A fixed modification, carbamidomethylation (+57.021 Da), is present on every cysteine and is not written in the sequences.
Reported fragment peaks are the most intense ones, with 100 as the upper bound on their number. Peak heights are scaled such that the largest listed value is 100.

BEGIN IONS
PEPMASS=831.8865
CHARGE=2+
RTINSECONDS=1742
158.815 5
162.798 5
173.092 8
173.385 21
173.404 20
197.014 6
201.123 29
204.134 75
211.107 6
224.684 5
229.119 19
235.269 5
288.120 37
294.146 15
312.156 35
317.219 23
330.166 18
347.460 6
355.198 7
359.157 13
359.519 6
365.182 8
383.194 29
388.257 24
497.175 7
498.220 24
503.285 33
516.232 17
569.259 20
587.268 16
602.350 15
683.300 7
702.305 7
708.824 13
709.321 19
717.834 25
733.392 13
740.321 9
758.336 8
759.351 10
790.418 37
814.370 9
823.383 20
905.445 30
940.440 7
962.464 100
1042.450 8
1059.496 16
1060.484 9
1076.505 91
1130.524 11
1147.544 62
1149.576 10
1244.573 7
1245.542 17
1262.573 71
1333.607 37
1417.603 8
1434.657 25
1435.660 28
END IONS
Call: EVTADANGN[Deamidated]GMVDAIGK
Match probability: 0.99
Molecular formula: C67H111N19O28S
Matched intensity: 84%
Cleavages seen: 14 of 16
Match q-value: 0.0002
Protein: 2-isopropylmalate synthase (leuA1, A0A0D8FWY0)
Residues: 417-433
Protein's organism: Ferrimicrobium acidiphilum
Residues whose order the peaks leave open: E1-V2, G16-K17
Fragment ions: 962.464 -> y10, 1076.505 -> y11, 204.134 -> y2, 1262.573 -> y13, 1147.544 -> y12, 1333.607 -> y14, 288.120 -> int. TAD, 790.418 -> y8, 312.156 -> b3-H2O, 503.285 -> y5, 905.445 -> y9, 383.194 -> b4-H2O, 201.123 -> a2, 1435.660 -> y15 M+1, 717.834 -> y15++, 1434.657 -> y15, 388.257 -> y4, 498.220 -> b5-H2O, 317.219 -> y3, 823.383 -> precursor-NH3++, 569.259 -> b6-H2O, 709.321 -> y15-NH3++, 229.119 -> b2, 330.166 -> b3, 1245.542 -> y13-NH3, 516.232 -> b5, 587.268 -> b6, 602.350 -> y6, 708.824 -> y15-H2O++, 733.392 -> y7, 359.157 -> int. TADA, 1130.524 -> y12-NH3, 740.321 -> b8-H2O, 758.336 -> b8, 173.092 -> int. TA, 683.300 -> b7-H2O, 1244.573 -> y13-H2O, 211.107 -> b2-H2O

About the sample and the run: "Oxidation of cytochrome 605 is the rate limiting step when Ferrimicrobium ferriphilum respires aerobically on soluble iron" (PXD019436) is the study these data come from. Biological source: Ferrimicrobium acidiphilum DSM 19497. enzyme=trypsin. Fragment spectra were generated by HCD and measured on Orbitrap Fusion.